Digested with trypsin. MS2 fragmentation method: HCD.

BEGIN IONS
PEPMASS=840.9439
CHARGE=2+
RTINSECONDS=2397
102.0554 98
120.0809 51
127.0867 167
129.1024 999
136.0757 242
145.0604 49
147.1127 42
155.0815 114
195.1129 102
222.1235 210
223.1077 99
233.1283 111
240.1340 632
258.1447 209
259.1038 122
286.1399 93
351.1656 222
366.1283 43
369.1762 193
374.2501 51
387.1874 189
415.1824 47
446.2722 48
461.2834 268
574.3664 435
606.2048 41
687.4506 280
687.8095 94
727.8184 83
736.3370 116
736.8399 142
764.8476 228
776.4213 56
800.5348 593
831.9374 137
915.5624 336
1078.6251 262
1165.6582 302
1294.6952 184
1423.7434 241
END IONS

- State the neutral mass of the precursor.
  Result 1679.873 Da; calc: (m/z − 1.00728) × 2.

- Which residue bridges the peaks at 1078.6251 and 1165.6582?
  The difference is 87.0331, which corresponds to serine (S), residue mass 87.0320.

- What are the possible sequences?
  EKEESYDLILSRAK
Confidence: 99%

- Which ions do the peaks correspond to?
  102.0554 is a1; 129.1024 is y1-H2O; 136.0757 is immonium Y; 147.1127 is y1; 240.1340 is b2-H2O; 258.1447 is b2; 366.1283 is internal SYD; 369.1762 is b3-H2O; 374.2501 is y3; 387.1874 is b3; 461.2834 is y4; 574.3664 is y5; 687.4506 is y6; 776.4213 is y13++; 800.5348 is y7; 831.9374 is precursor-H2O++; 915.5624 is y8; 1078.6251 is y9; 1165.6582 is y10; 1294.6952 is y11; 1423.7434 is y12

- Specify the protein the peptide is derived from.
  Glutathione S-transferase A4 (Gsta4, P24472), residues 116 to 129.

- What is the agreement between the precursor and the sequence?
  Theoretical m/z = 840.9438, thus error = +0.1 ppm.